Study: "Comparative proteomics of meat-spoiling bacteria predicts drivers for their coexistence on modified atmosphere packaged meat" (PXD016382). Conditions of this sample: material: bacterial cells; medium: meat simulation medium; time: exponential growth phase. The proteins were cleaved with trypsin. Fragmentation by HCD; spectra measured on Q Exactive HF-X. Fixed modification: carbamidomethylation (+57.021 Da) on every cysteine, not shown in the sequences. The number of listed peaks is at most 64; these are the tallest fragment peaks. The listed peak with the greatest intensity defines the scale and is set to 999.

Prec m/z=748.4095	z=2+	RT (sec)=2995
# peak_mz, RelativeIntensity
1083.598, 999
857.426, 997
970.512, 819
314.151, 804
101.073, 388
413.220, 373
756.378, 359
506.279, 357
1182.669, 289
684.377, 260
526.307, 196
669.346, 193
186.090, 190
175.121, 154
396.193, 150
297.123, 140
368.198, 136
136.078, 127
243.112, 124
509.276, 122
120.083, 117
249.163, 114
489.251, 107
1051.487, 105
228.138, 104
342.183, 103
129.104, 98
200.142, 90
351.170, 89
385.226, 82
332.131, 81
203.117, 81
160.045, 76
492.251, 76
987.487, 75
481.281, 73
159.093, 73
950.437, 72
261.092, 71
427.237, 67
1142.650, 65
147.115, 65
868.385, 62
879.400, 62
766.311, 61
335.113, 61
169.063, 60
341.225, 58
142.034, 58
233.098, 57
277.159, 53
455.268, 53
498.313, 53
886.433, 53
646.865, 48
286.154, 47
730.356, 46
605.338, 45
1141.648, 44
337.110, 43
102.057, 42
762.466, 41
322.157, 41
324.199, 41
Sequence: ANQVLITSYPSFR (high, 99%)
Chemical formula: C68H106N18O20 | Monoisotopic mass: 1494.7831 Da | Precursor mass error: +14.3 ppm | Measured neutral mass: 1494.804 Da | Stretches of unproven order: A1-N2, P10-F12
Annotation: 175.121 is y1+; 506.279 is y4+; 669.346 is y5+; 756.378 is y6+; 857.426 is y7+; 970.512 is y8+; 1083.598 is y9+; 1182.669 is y10+; 186.090 is b2+; 314.151 is b3+; 413.220 is b4+; 526.307 is b5+; 489.251 is y4-NH3+; 646.865 is y11-H2O++; 169.063 is b2-NH3+; 297.123 is b3-NH3+; 396.193 is b4-NH3+; 509.276 is b5-NH3+; 286.154 is a3+; 385.226 is a4+; 498.313 is a5+; 200.142 is int(QV-CO); 228.138 is int(QV); 243.112 is int(NQ); 341.225 is int(QVL); 342.183 is int(NQV); 455.268 is int(NQVL); 101.073 is imm Q; 120.083 is imm F; 136.078 is imm Y